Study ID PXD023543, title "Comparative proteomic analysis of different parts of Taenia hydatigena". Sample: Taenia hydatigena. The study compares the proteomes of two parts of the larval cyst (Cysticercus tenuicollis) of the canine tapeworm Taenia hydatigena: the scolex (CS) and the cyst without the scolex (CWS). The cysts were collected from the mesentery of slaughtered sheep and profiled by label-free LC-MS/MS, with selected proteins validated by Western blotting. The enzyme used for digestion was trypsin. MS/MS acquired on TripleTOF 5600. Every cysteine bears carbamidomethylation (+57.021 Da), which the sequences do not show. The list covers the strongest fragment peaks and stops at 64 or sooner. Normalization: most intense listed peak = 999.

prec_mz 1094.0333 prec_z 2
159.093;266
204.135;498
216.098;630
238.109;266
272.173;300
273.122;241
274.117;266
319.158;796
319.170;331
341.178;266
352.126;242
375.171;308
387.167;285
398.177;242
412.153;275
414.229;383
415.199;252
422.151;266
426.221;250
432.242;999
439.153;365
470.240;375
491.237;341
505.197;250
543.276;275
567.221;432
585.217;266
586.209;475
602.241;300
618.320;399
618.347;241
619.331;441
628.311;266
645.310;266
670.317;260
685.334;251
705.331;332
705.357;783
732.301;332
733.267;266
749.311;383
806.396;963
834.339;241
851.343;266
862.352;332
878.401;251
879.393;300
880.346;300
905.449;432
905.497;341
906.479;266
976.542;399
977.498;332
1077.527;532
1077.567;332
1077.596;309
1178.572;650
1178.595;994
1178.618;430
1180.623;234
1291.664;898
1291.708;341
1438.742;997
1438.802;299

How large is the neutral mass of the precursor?
The m/z less the proton mass (1.00728), all multiplied by 2, is 2186.052 Da.

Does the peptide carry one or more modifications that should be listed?
No, none.

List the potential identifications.
NTNGSQFFITTAVTSWLDGK, near certain

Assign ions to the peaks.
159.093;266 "imm W"
204.135;498 "y2"
216.098;630 "b2"
238.109;266 "?"
272.173;300 "?"
273.122;241 "?"
274.117;266 "int(SW)"
319.158;796 "y3"
319.170;331 "?"
341.178;266 "?"
352.126;242 "?"
375.171;308 "?"
387.167;285 "b4"
398.177;242 "?"
412.153;275 "?"
414.229;383 "y4-H2O"
415.199;252 "?"
422.151;266 "?"
426.221;250 "?"
432.242;999 "y4"
439.153;365 "?"
470.240;375 "?"
491.237;341 "?"
505.197;250 "?"
543.276;275 "?"
567.221;432 "?"
585.217;266 "b6-NH3"
586.209;475 "?"
602.241;300 "b6"
618.320;399 "y5"
618.347;241 "?"
619.331;441 "?"
628.311;266 "?"
645.310;266 "?"
670.317;260 "?"
685.334;251 "?"
705.331;332 "?"
705.357;783 "y6"
732.301;332 "b7-NH3"
733.267;266 "?"
749.311;383 "b7"
806.396;963 "y7"
834.339;241 "?"
851.343;266 "?"
862.352;332 "?"
878.401;251 "?"
879.393;300 "?"
880.346;300 "?"
905.449;432 "y8"
905.497;341 "?"
906.479;266 "?"
976.542;399 "?"
977.498;332 "y18-H2O^2"
1077.527;532 "?"
1077.567;332 "y10"
1077.596;309 "?"
1178.572;650 "?"
1178.595;994 "y11"
1178.618;430 "?"
1180.623;234 "?"
1291.664;898 "?"
1291.708;341 "y12"
1438.742;997 "y13"
1438.802;299 "?"

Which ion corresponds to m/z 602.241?
The peak at m/z 602.241 is b6: the first 6 residues (NTNGSQ), charge 1+.

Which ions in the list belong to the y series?
y2, y3, y4, y5, y6, y7, y8, y10, y11, y12 and y13.

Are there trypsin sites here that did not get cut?
No.

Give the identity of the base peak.
Peak m/z 432.242 -> y4: the last 4 residues (LDGK), charge 1+.